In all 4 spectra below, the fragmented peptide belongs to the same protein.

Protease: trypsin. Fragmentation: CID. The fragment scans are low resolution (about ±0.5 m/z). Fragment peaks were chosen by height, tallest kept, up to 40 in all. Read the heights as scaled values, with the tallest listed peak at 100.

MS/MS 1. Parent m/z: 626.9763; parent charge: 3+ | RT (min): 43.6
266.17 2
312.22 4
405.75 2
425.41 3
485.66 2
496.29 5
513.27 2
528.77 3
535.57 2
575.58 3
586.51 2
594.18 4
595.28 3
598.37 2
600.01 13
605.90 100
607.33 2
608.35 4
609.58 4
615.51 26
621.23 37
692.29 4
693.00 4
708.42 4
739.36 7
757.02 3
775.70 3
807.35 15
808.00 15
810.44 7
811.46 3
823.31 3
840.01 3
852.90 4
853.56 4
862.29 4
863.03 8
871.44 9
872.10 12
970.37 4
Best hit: HQTEVIDM(ox)VANEAIHR - firm
Peaks accounted for: y2 (312.22), y3 (425.41), y6 (739.36), y7 (810.44), y7^2 (405.75), y9^2 (528.77), y10^2 (586.51), y13^2 (757.02), y14^2 (807.35), y15^2 (871.44), b2 (266.17), b6 (708.42), b8 (970.37), b8^2 (485.66), b15^2 (852.90), y5-H2O (607.33), y5-NH3 (608.35), parent-H2O^3 (621.23), y7 isotope (811.46)

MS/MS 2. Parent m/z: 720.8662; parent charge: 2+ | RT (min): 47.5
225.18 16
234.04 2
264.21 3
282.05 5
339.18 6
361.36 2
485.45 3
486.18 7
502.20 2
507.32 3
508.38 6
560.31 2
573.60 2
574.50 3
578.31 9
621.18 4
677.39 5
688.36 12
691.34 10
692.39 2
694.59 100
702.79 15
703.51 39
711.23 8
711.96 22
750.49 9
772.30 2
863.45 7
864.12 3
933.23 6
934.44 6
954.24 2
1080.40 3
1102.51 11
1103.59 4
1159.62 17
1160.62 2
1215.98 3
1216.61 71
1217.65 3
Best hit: SHGGPAAIEIFGER - firm
Peaks accounted for: y3 (361.36), y4 (508.38), y5 (621.18), y6 (750.49), y7 (863.45), y8 (934.44), y10 (1102.51), y11 (1159.62), y12 (1216.61), y13^2 (677.39), b2 (225.18), b3 (282.05), b4 (339.18), b6 (507.32), b7 (578.31), b8 (691.34), b11 (1080.40), b3-H2O (264.21), b7-H2O (560.31), parent-H2O^2 (711.96), b8 isotope (692.39), y10 isotope (1103.59), y11 isotope (1160.62), y12 isotope (1217.65)

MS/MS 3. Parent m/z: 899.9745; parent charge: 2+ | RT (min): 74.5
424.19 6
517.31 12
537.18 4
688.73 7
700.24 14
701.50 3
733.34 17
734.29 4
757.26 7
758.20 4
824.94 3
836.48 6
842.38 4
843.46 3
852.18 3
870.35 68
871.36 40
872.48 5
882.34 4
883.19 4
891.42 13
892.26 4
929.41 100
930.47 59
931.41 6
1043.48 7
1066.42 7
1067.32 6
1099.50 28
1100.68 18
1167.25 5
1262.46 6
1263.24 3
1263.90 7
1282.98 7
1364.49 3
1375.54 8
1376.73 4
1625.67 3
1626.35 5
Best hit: FLYLYGLPVSENEVR - firm
Peaks accounted for: y4 (517.31), y6 (733.34), y8 (929.41), y10 (1099.50), y11 (1262.46), y12 (1375.54), b3 (424.19), b4 (537.18), b5 (700.24), b6 (757.26), b7 (870.35), b9 (1066.42), a7 (842.38), y6 isotope (734.29), b6 isotope (758.20), b7 isotope (871.36), y8 isotope (930.47), b9 isotope (1067.32), y10 isotope (1100.68), y12 isotope (1376.73)

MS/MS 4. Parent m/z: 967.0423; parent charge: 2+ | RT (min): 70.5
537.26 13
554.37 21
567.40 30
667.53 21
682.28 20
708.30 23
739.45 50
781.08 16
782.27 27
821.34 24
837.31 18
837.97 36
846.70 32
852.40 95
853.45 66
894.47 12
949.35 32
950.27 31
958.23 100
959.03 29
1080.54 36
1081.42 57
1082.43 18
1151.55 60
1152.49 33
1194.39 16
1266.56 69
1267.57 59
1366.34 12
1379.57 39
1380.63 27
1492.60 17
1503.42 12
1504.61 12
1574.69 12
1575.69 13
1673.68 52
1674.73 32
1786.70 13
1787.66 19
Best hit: IQQALIDALDLGDHAVIK - firm
Peaks accounted for: y5 (567.40), y6 (682.28), y7 (739.45), y8 (852.40), y10 (1080.54), y11 (1151.55), y12 (1266.56), y13 (1379.57), y14 (1492.60), y16^2 (846.70), b5 (554.37), b6 (667.53), b7 (782.27), b10 (1081.42), b11 (1194.39), b15 (1574.69), b16 (1673.68), b17 (1786.70), b5-NH3 (537.26), b16^2 or y16-H2O^2 (837.31), parent-H2O^2 (958.23), b10 isotope (1082.43), y11 isotope (1152.49), y12 isotope (1267.57), y13 isotope (1380.63), b15 isotope (1575.69), b16 isotope (1674.73)

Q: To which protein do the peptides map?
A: Leucyl aminopeptidase (Aminopeptidase T) (SAMN02745229_00281, A0A1M5QEV9, Butyrivibrio fibrisolvens).

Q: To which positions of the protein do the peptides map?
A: HQTEVIDMVANEAIHR (153-168), FLYLYGLPVSENEVR (191-205), SHGGPAAIEIFGER (322-335), IQQALIDALDLGDHAVIK (413-430).

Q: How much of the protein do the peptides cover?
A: 9% of the protein: 63 of 666 residues.